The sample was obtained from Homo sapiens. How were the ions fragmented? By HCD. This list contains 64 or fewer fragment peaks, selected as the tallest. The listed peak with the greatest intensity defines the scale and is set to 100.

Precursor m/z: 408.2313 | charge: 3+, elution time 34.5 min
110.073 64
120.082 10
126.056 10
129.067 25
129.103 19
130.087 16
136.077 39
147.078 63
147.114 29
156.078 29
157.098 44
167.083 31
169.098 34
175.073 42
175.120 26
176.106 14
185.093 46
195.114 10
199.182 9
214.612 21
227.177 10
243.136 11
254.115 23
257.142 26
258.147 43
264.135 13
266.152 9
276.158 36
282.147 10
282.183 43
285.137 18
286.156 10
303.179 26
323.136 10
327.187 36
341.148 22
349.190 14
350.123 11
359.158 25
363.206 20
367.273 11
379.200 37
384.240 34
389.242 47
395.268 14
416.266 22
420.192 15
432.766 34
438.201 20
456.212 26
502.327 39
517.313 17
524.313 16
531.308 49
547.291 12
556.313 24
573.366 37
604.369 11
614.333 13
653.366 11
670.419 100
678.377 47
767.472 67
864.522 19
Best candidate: SSPSPPPALLEK
Probability: 99%
PTMs: none
Monoisotopic mass: 1221.6605 Da
Protein match: Beta-Ala-His dipeptidase (CNDP1, Q96KN2)
Location: 26-37
Residues whose order the peaks leave open: P3-S4
Assignments:
110.073 64 unknown
120.082 10 unknown
126.056 10 unknown
129.067 25 unknown
129.103 19 y1-18
130.087 16 y1-17
136.077 39 unknown
147.078 63 a2
147.114 29 y1
156.078 29 unknown
157.098 44 int(SP-28)
167.083 31 int(SP-18)
169.098 34 int(PA)
175.073 42 b2
175.120 26 unknown
176.106 14 unknown
185.093 46 int(SP)
195.114 10 int(PP)
199.182 9 int(LL-28)
214.612 21 unknown
227.177 10 int(LL)
243.136 11 int(LE)
254.115 23 b3-18
257.142 26 unknown
258.147 43 y2-18
264.135 13 int(PSP-18)
266.152 9 int(PPA)
276.158 36 y2
282.147 10 int(PSP)
282.183 43 int(PAL)
285.137 18 unknown
286.156 10 unknown
303.179 26 unknown
323.136 10 unknown
327.187 36 unknown
341.148 22 b4-18
349.190 14 unknown
350.123 11 unknown
359.158 25 b4
363.206 20 int(PPPA)
367.273 11 unknown
379.200 37 int(PSPP)
384.240 34 y7^2
389.242 47 y3
395.268 14 int(PALL)
416.266 22 unknown
420.192 15 unknown
432.766 34 y8^2
438.201 20 b5-18
456.212 26 b5
502.327 39 y4
517.313 17 unknown
524.313 16 int(PALLE)
531.308 49 unknown
547.291 12 int(PSPPPA)
556.313 24 unknown
573.366 37 y5
604.369 11 unknown
614.333 13 unknown
653.366 11 unknown
670.419 100 y6
678.377 47 unknown
767.472 67 y7
864.522 19 y8